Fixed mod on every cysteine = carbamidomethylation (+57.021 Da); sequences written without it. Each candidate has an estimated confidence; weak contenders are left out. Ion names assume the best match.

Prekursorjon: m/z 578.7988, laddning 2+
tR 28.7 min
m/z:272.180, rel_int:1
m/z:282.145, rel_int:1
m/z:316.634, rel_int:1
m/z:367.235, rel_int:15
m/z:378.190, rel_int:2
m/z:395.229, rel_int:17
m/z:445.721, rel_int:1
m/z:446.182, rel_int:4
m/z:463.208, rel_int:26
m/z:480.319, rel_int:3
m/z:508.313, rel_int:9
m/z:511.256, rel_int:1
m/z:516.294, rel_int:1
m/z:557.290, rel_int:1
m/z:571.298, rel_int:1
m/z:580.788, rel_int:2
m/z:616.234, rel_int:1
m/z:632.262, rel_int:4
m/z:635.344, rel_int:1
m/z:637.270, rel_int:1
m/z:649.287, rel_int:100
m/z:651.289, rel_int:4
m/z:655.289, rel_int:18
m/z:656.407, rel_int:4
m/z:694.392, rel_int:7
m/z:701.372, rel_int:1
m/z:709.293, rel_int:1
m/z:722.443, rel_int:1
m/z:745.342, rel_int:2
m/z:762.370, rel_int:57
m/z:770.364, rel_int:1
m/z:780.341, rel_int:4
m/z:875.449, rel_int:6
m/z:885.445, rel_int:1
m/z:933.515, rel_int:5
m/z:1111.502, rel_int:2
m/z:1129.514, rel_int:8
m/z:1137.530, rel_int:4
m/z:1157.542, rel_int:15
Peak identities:
y3 +CQR: 463.21
y4 +W: 649.29
y5 +L: 762.37
y6 +L: 875.45
b3 +[-18.0106]-EGL: 282.15
b4 +L: 395.23
b5 +L: 508.31
b6 +W: 694.39
y3-NH3: 446.18
y4-NH3: 632.26
y4-NH3²⁺: 316.63
y5-NH3: 745.34
a4: 367.24
a5: 480.32
Leading candidate: [-18.0106]-EGLLLWCQR
Certainty: 75%
Competing matches: none found
Measured neutral mass: 1155.583 Da

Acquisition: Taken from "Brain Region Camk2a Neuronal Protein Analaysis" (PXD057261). The material is from Mus musculus. The sample: extract: BONCAT-labelled protein enrichment (DBCO beads). Digested with trypsin. Instrument = timsTOF Pro.